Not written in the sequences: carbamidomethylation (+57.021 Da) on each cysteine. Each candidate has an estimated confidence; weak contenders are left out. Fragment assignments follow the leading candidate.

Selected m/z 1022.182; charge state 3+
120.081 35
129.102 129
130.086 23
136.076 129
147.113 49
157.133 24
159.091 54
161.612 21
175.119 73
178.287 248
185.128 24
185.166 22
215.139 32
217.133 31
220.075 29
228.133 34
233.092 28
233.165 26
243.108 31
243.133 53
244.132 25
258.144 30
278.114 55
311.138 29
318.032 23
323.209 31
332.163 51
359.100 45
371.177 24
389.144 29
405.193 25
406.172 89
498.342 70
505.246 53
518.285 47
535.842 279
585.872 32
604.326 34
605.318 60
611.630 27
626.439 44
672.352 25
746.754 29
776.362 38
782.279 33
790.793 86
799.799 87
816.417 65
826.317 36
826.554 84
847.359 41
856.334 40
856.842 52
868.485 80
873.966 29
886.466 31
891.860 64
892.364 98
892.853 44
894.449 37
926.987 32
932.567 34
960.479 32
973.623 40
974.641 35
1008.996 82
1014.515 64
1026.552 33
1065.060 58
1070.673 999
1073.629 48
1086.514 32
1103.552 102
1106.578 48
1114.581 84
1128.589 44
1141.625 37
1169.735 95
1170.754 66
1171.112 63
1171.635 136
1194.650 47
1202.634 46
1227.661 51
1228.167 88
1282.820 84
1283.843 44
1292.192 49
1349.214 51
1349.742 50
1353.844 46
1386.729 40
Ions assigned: F immonium at 120.081, y1 at 175.119, PFS internal at 332.163, y4 at 498.342, y9^2+ at 535.842, y5 at 626.439, b14-H2O^2+ at 790.793, b14^2+ at 799.799, y7 at 826.554, b15^2+ at 856.334, b15^2+ isotope at 856.842, b16^2+ at 891.860, b16^2+ isotope at 892.364, y8 at 973.623, y9 at 1070.673, y10 at 1169.735, y11 at 1282.820
Sequences that fit: {"DGNCTDCIKDCTSALALVPFSIKPLLR": "90%"}
Bonds covered: 10 of 26
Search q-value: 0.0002
Order taken from the database: D1-A14, S21-I22, P24-L26

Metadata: Sample from Mus musculus. Protein cleavage by trypsin. For these measurements the instrument was LTQ Orbitrap Elite and fragmentation was done by HCD.